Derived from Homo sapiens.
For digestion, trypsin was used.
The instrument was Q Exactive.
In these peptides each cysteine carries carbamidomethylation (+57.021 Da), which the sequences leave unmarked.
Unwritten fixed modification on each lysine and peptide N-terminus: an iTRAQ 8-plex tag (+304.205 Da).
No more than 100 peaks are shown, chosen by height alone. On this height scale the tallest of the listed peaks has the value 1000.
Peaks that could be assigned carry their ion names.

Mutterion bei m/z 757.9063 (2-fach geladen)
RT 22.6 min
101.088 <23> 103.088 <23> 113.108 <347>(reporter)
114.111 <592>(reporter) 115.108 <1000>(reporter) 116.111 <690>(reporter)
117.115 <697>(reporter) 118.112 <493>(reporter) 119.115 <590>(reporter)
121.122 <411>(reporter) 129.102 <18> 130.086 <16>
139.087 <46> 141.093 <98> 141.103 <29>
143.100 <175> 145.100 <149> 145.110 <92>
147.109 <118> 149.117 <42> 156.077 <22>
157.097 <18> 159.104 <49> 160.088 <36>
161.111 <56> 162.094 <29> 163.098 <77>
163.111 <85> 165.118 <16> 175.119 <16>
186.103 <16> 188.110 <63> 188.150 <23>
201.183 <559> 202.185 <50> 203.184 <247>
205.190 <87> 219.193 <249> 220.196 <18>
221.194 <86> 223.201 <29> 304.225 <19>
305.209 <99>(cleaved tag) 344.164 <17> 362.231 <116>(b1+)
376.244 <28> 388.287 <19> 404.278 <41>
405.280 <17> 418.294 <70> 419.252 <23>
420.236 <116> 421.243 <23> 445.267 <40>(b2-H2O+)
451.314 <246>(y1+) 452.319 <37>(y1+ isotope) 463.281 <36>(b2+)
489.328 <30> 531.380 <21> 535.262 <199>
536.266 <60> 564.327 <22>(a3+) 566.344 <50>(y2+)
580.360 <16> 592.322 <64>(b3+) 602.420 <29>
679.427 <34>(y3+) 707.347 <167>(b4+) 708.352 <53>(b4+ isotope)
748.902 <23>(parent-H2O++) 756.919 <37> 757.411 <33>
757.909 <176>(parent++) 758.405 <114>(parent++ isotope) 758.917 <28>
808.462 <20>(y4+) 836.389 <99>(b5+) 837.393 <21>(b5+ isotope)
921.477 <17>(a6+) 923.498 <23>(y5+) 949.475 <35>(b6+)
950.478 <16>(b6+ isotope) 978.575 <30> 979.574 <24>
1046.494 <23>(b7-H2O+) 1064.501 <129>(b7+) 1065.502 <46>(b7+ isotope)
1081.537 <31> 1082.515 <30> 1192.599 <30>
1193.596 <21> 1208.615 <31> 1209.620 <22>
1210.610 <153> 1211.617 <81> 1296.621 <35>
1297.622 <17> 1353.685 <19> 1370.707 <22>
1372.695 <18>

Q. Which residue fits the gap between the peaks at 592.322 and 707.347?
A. For a gap of 115.025, the match is aspartate (D), with residue mass 115.027.

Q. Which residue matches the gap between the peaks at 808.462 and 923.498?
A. The distance between the peaks is 115.036, which fits the residue mass of aspartate (D), 115.027.

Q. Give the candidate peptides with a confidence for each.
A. GTEDELDK
Estimated probability: 0.99

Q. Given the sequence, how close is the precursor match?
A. m/z (calc) = 757.9115; error = -6.9 ppm.

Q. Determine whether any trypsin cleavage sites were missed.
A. None.

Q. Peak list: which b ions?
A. b1, b2, b3, b4, b5, b6 and b7.

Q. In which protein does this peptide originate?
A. Tropomyosin alpha-3 chain (TPM3, P06753), residues 53 to 60 (shared; other genes: 2).